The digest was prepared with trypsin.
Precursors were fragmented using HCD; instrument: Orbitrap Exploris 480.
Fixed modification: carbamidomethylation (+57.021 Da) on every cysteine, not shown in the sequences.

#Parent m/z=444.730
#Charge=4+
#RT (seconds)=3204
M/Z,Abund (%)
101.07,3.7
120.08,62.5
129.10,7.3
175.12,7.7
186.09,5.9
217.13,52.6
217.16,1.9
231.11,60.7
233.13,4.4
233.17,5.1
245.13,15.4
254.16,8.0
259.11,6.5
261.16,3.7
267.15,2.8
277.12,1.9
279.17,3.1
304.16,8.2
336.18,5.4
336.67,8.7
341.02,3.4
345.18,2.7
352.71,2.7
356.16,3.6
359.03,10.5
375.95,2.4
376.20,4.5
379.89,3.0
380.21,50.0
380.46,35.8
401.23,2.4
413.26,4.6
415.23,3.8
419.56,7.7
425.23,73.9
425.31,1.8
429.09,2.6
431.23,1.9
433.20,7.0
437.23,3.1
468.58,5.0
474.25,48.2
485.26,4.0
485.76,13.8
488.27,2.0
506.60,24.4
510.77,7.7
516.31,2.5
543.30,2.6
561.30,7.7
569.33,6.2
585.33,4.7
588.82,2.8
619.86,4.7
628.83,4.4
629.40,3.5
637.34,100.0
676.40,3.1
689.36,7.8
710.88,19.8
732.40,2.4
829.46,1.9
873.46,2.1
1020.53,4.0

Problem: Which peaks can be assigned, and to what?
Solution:
- 101.07: immonium Q
- 120.08: immonium F
- 175.12: y1
- 217.13: internal FP-28
- 231.11: a2
- 245.13: internal FP
- 254.16: internal PR
- 259.11: b2
- 304.16: y2
- 336.18: y5-18^2
- 336.67: y5-17^2
- 345.18: y5^2
- 356.16: b3
- 380.21: y12^4
- 380.46: y12^4 M+1
- 401.23: internal FPR
- 425.23: y10^3
- 433.20: y3
- 474.25: y11^3
- 488.27: internal RPPH
- 506.60: y12^3
- 510.77: y8^2
- 561.30: y4
- 585.33: internal PRPPH
- 588.82: y9^2
- 628.83: y10-17^2
- 637.34: y10^2
- 689.36: y5
- 710.88: y11^2
- 1020.53: y8

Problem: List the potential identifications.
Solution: [Gln->pyro-Glu]-QFPFPRPPHQKEER
Reliability: 99%